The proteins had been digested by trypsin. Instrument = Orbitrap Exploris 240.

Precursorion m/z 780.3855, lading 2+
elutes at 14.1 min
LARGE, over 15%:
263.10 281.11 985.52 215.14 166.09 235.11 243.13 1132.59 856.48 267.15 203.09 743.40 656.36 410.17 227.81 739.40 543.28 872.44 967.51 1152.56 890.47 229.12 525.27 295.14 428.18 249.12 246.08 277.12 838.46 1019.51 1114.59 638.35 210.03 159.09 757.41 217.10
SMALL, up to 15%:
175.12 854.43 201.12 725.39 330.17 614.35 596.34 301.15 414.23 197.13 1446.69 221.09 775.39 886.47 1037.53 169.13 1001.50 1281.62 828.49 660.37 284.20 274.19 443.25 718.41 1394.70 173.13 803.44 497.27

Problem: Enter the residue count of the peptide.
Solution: Number of residues: 13.

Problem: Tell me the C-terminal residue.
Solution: F (phenylalanine).

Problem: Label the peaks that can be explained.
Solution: {"y1": 166.09, "y2": 281.11, "y3": 428.18, "y12": 1446.69, "b2": 243.13, "b5": 543.28, "b6": 656.36, "b7": 757.41, "b8": 856.48, "b9": 985.52, "b10": 1132.59, "b12": 1394.70, "y2-H2O": 263.10, "y3-H2O": 410.17, "b5-H2O": 525.27, "b6-H2O": 638.35, "b7-H2O": 739.40, "b8-H2O": 838.46, "b9-H2O": 967.51, "b10-H2O": 1114.59, "a2": 215.14, "a8": 828.49, "internal TV-CO": 173.13, "internal TV": 201.12, "internal VE": 229.12, "internal EF-CO": 249.12, "internal FF-CO": 267.15, "internal EF": 277.12, "internal FF": 295.14, "internal GDK": 301.15, "internal TVE": 330.17, "internal GDKL": 414.23, "internal LTVE": 443.25}

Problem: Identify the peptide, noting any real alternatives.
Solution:
  IEGDKLTVEFFDF (confidence 99%)